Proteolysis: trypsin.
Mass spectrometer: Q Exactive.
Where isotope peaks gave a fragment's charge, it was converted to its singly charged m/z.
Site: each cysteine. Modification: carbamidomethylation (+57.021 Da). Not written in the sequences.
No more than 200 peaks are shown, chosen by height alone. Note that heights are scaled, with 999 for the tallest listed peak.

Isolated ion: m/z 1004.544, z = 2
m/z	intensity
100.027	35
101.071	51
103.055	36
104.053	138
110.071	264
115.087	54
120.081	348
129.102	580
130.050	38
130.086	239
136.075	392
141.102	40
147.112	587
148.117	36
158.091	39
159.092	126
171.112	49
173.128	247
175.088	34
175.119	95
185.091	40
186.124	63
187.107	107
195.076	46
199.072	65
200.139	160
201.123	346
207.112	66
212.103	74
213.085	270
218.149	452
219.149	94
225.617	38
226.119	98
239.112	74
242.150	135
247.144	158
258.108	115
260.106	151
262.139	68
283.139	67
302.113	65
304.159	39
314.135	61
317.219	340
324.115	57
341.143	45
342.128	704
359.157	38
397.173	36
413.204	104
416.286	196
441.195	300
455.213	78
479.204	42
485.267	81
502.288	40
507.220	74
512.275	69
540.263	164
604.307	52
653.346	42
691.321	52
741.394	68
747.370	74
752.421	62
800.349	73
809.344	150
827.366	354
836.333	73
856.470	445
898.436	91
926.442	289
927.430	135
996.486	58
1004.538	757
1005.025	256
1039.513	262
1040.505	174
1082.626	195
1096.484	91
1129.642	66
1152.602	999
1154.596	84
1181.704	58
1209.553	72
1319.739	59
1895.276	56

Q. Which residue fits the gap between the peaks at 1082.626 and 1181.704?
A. The difference is 99.078, which corresponds to valine (V), residue mass 99.068.

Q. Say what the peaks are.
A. [(147.112, "y1 +K"), (218.149, "y2 +A"), (317.219, "y3 +V"), (416.286, "y4 +V"), (856.470, "y8"), (1082.626, "y10 +LL"), (1181.704, "y11 +V"), (201.123, "b2 +SI"), (827.366, "b7"), (926.442, "b8 +V"), (1039.513, "b9 +L"), (1152.602, "b10 +L"), (747.370, "b13^2 +PDE"), (129.102, "y1-H2O"), (130.086, "y1-NH3"), (200.139, "y2-H2O"), (809.344, "b7-H2O"), (173.128, "a2"), (1004.538, "parent^2"), (171.112, "internal VA"), (185.091, "internal PD-CO"), (213.085, "internal PD"), (239.112, "internal TH"), (258.108, "internal QE"), (260.106, "internal MQ"), (341.143, "internal QET-H2O"), (342.128, "internal PDE"), (359.157, "internal QET"), (441.195, "internal PDEV"), (455.213, "internal LPDE"), (540.263, "internal PDEVV"), (101.071, "immonium Q"), (104.053, "immonium M"), (110.071, "immonium H"), (148.117, "y1 isotope")]

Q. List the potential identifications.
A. SIMQETHVLLPDEVVVAK - 0.99

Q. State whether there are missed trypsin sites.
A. None.